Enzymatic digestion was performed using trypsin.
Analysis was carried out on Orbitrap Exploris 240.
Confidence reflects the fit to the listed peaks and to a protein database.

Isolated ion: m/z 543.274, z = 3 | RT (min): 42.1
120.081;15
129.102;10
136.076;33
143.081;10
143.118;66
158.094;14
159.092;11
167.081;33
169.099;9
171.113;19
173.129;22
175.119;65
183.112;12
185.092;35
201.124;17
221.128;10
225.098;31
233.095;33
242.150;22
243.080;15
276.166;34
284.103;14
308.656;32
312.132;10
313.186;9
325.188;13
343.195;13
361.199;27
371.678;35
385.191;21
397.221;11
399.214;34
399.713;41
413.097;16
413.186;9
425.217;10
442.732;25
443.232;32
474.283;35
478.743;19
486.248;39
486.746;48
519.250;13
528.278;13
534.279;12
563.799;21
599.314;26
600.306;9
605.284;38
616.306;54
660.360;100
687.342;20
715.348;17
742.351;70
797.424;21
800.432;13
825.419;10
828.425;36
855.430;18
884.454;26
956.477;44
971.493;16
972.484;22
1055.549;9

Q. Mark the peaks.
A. 175.119 y1 +R; 605.284 y5; 742.351 y6 +H; 371.678 y6^2; 855.430 y7 +I; 956.477 y8 +T; 478.743 y8^2; 1055.549 y9 +V; 528.278 y9^2; 563.799 y10^2 +A; 599.314 y11^2 +A; 158.094 y1-NH3; 243.080 b2-H2O; 413.186 b4-H2O; 233.095 a2; 242.150 int(GIA); 313.186 int(GIAA); 343.195 int(AAVT)

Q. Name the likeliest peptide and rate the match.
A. EMGIAAVTIHSEVDR
Confidence: 0.99
Other candidates: nothing close

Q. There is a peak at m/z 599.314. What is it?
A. For m/z 599.314, the assignment is y11^2: the last 11 residues (AAVTIHSEVDR), charge 2+.